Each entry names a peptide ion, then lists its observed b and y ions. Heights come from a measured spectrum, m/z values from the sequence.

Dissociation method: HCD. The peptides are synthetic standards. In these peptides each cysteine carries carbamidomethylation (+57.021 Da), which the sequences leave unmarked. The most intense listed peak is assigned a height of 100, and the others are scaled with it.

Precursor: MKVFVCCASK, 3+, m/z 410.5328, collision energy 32
'147.113': 36 y1
'233.110': 2 y4++
'234.145': 64 y2
'260.143': 18 b2
'303.178': 3 b5++
'305.182': 53 y3
'313.125': 11 y5++
'359.211': 16 b3
'362.659': 2 y6++
'383.193': 1 b6++
'465.213': 79 y4
'506.280': 33 b4
'549.775': 8 y9++
'605.348': 12 b5
'625.243': 100 y5
'724.312': 18 y6
'871.380': 26 y7
'970.448': 8 y8

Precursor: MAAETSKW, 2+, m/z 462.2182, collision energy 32
'203.085': 100 b2
'205.097': 20 y1
'274.122': 25 b3
'333.192': 63 y2
'420.224': 28 y3
'521.272': 38 y4
'650.314': 30 y5
'721.352': 76 y6
'792.389': 79 y7

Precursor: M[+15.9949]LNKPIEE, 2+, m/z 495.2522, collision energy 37
'148.060': 97 y1
'261.127': 42 b2
'277.103': 24 y2
'300.662': 4 b5++
'375.170': 26 b3
'487.240': 100 y4
'503.265': 17 b4
'600.317': 14 b5
'615.335': 22 y5
'713.401': 14 b6
'729.378': 19 y6
'842.462': 7 y7

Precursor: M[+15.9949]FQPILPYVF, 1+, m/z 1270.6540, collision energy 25
'295.111': 24 b2
'423.170': 100 b3
'520.222': 8 b4
'525.271': 54 y4
'633.307': 51 b5
'638.355': 33 y5
'746.391': 100 b6
'848.492': 42 y7
'1006.507': 11 b8
'1105.575': 37 b9

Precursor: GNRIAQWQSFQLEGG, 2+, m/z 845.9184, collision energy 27
'133.061': 6 y2
'262.103': 20 y3
'328.173': 21 b3
'375.187': 27 y4
'441.257': 23 b4
'477.749': 5 b8++
'503.246': 19 y5
'512.294': 41 b5
'521.265': 11 b9++
'594.799': 19 b10++
'640.353': 77 b6
'650.314': 28 y6
'658.828': 43 b11++
'715.370': 58 b12++
'737.346': 7 y7
'779.892': 22 b13++
'808.402': 7 b14++
'826.432': 53 b7
'865.405': 8 y8
'954.490': 100 b8
'1041.522': 35 b9
'1051.484': 8 y9
'1179.543': 4 y10
'1188.591': 60 b10
'1316.649': 74 b11
'1429.734': 34 b12

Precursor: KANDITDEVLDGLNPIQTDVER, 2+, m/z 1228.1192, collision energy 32
'175.119': 26 y1
'304.162': 14 y2
'314.182': 8 b3
'403.230': 33 y3
'429.209': 33 b4
'518.257': 14 y4
'542.293': 26 b5
'619.305': 32 y5
'643.341': 10 b6
'747.363': 28 y6
'758.368': 29 b7
'860.447': 6 y7
'887.411': 19 b8
'957.500': 100 y8
'986.479': 31 b9
'1014.018': 5 y18++
'1071.543': 44 y9
'1099.563': 15 b10
'1184.627': 9 y10
'1214.590': 39 b11
'1241.648': 96 y11
'1356.675': 39 y12
'1384.695': 15 b13
'1469.759': 50 y13
'1498.738': 19 b14
'1568.828': 23 y14
'1697.870': 20 y15
'1708.875': 5 b16
'1812.897': 12 y16
'1913.945': 16 y17

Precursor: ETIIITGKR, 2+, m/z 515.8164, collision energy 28
'175.119': 8 y1
'231.098': 19 b2
'287.687': 4 y5++
'303.214': 1 y2
'344.182': 20 b3
'344.229': 13 y6++
'360.235': 15 y3
'400.771': 20 y7++
'451.295': 9 y8++
'457.266': 11 b4
'461.283': 57 y4
'570.350': 1 b5
'574.367': 100 y5
'687.451': 80 y6
'800.535': 31 y7
'901.583': 2 y8

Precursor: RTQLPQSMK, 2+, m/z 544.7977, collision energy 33
'147.113': 60 y1
'278.153': 30 y2
'298.679': 12 b5++
'362.709': 9 b6++
'365.185': 31 y3
'386.215': 17 b3
'406.225': 17 b7++
'493.244': 6 y4
'499.299': 100 b4
'590.297': 40 y5
'596.352': 6 b5
'703.381': 6 y6
'724.410': 52 b6
'811.442': 79 b7
'932.487': 4 y8
'942.483': 38 b8